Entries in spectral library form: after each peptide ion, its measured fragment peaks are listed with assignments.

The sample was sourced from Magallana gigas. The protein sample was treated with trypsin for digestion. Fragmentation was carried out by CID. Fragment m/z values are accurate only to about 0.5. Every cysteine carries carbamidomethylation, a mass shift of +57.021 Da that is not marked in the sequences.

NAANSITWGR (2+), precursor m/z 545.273
186.1 14 b2
199.2 11
227.2 19
228.2 5
232.2 9 y2
257.2 13 b3
340.4 11
341.4 6
371.3 7 b4
411.5 4
418.3 15 y3
419.5 4 y3 isotope
431.5 31
432.4 8
439.3 13
440.3 8
443.5 9
453.0 4
455.4 5
458.3 8 b5
488.3 5 y9^2
493.5 6
519.3 54 y4
520.3 33
521.2 16
522.3 7
527.5 16
528.4 7
532.7 9
533.6 8
535.7 17
536.5 100 parent-H2O^2
537.3 18
553.2 5 b6-H2O
554.3 8 b6-NH3
568.4 15
569.4 8
571.3 10 b6
632.4 17 y5
633.4 5 y5 isotope
649.3 28
650.4 13
651.3 4
655.3 5 b7-NH3
664.1 16
665.0 6
672.4 5 b7
699.6 9
710.5 6
716.6 5
719.4 26 y6
720.4 9 y6 isotope
748.4 27
749.4 21
750.4 7
833.4 48 y7
834.4 18 y7 isotope
841.4 5 b8-NH3
861.5 27
862.5 27
863.5 12
887.4 6
904.5 50 y8
905.5 16 y8 isotope
Chance of being right: 90%

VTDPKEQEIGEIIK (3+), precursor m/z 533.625
173.2 2
201.2 7 b2
264.2 1
292.3 4
298.3 3 b3-H2O
316.3 2 b3
349.2 6
420.4 2
421.3 4
427.5 1
434.3 3
462.3 5
464.4 4 b8^2
491.3 1
497.4 2
500.1 2
506.6 3
507.4 2
512.0 2
512.8 2
515.4 2
516.4 5
517.2 2
519.1 3
520.6 3
521.5 7
522.5 3
524.0 3
525.2 18
525.9 8
527.8 3
559.4 8 y5
560.4 2 y5 isotope
590.6 4
594.1 2
606.4 12
607.5 2
627.5 2
630.4 2
633.2 2
634.2 2
635.1 2
642.6 59 y11^2
643.6 11
668.7 2
669.5 1
670.6 2
672.5 3 y6
673.6 2
691.6 4
692.6 3
700.1 100 y12^2
701.1 17
719.4 4
726.6 2
741.6 2
750.7 31 y13^2
751.5 6
755.7 11
756.6 3
776.5 7
777.6 2
853.5 3
927.5 3 b8
Chance of being right: 99%

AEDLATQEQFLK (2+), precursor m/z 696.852
316.2 12 b3
401.3 6 a4
407.3 10 y3
429.2 7 b4
472.3 6 a5
500.2 14 b5
501.1 5 b5 isotope
535.3 11 y4
588.0 6
591.6 10
596.8 10 y10^2
601.4 9 b6
637.9 10
647.2 9 y5-NH3
648.5 5
653.6 6
658.7 28
659.4 14
661.7 7
664.4 20 y5
665.5 9 y5 isotope
669.8 8
672.4 5
673.6 6
675.7 7
676.5 14
678.6 17
679.5 22
680.5 5
684.1 15
687.2 24
688.1 100 parent-H2O^2
729.4 8 b7
745.4 8
770.2 6
785.1 5
792.4 19 y6
793.5 8 y6 isotope
821.9 8
840.3 5 b8-H2O
841.5 7
845.6 6
855.9 8
858.4 8 b8
872.7 8
873.5 8
878.1 12
879.1 6
893.5 50 y7
894.5 17 y7 isotope
909.4 5
926.5 5
939.2 13
943.7 17
946.5 5 y8-H2O
964.5 29 y8
965.5 13 y8 isotope
986.4 10 b9
987.5 7 b9 isotope
1077.6 6 y9
1133.5 5 b10
1228.5 5 b11-H2O
1246.6 12 b11
1247.6 6 b11 isotope
Chance of being right: 99%

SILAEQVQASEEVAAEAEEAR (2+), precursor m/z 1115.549
504.3 10 y4
575.2 33 y5
704.4 45 y6
705.3 15 y6 isotope
723.3 21 b7-H2O
741.4 19 b7
775.4 55 y7
776.3 25 y7 isotope
846.4 100 y8
847.4 25 y8 isotope
922.5 26 b9-H2O
923.5 13 b9-H2O isotope
940.5 28 b9
941.5 19 b9 isotope
945.4 36 y9
946.3 14 y9 isotope
1009.4 12 b10-H2O
1017.6 13
1027.4 12 b10
1028.5 12
1042.1 12
1049.5 10
1074.3 48 y10
1075.5 29 y10 isotope
1080.7 13
1097.5 17
1098.4 34
1103.9 12
1183.7 15
1203.5 23 y11
1204.5 21 y11 isotope
1285.6 17 b12
1286.6 12 b12 isotope
1290.5 67 y12
1291.5 34 y12 isotope
1292.6 13
1313.2 10
1319.8 14
1324.2 22
1335.6 17
1336.6 13
1343.5 10
1361.5 57 y13
1362.6 31 y13 isotope
1366.6 16 b13-H2O
1367.7 14 b13-H2O isotope
1377.3 11
1384.7 32 b13
1385.8 14 b13 isotope
1433.8 18
1455.7 22 b14
1456.7 25 b14 isotope
1457.7 12
1470.0 20
1473.6 11
1489.6 50 y14
1490.7 36 y14 isotope
1491.6 13
1526.8 27 b15
1527.7 16 b15 isotope
1588.6 15 y15
1589.7 11 y15 isotope
1655.8 20 b16
1656.8 15 b16 isotope
Chance of being right: 99%